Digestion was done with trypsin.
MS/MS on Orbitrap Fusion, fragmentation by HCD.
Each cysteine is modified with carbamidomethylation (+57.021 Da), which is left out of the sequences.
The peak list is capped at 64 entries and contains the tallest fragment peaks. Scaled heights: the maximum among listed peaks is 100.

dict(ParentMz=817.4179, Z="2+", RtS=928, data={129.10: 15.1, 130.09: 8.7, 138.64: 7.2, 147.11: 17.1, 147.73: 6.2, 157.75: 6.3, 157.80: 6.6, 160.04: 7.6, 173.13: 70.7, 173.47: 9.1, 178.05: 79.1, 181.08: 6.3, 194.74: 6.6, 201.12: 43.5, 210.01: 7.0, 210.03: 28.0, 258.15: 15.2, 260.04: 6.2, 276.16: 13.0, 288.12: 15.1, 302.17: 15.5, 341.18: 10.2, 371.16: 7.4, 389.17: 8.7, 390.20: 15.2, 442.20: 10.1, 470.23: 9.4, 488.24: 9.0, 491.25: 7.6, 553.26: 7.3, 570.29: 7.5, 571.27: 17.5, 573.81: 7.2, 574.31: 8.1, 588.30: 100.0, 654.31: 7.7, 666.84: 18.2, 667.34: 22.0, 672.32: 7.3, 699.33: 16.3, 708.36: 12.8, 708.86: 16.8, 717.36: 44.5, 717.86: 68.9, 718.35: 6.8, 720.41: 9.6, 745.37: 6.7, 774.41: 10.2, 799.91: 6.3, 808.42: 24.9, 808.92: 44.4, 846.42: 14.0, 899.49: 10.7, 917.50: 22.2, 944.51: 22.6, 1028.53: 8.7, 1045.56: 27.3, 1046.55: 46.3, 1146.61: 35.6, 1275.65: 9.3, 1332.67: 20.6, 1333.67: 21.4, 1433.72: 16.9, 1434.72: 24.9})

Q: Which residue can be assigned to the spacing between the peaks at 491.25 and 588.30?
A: The gap amounts to 97.05; the matching residue is proline (P) at residue mass 97.05.

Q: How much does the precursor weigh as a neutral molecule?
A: The m/z less the proton mass (1.00728), all multiplied by 2, is 1632.821 Da.

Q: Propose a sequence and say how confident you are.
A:
1. SLTGETTKVEPTNEK: 0.99

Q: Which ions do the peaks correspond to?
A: y5 at 588.30; a2 at 173.13; y13++ iso1 at 717.86; b10 at 1046.55; y13++ at 717.36; precursor-H2O++ iso1 at 808.92; b2 at 201.12; y10 at 1146.61; y9 at 1045.56; y13 iso1 at 1434.72; precursor-H2O++ at 808.42; y8 at 944.51; b9 at 917.50; y12++ iso1 at 667.34; y12 iso1 at 1333.67; y12 at 1332.67; y12++ at 666.84; b6-H2O at 571.27; y1 at 147.11; y13 at 1433.72; y13-H2O++ iso1 at 708.86; y6-H2O at 699.33; b3 at 302.17; y2-H2O at 258.15; y3 at 390.20; internal TGE at 288.12; y1-H2O at 129.10; y2 at 276.16; y13-H2O++ at 708.36; b9-H2O at 899.49; b4-H2O at 341.18; internal EPTN at 442.20; b5-H2O at 470.23; y11 at 1275.65; b5 at 488.24; b10-H2O at 1028.53; internal TGET at 389.17; y1-NH3 at 130.09; y10++ iso1 at 574.31; y4 at 491.25; y5-H2O at 570.29; b7-H2O at 672.32; y10++ at 573.81

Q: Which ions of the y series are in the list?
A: y1, y2, y3, y4, y5, y8, y9, y10, y11, y12 and y13.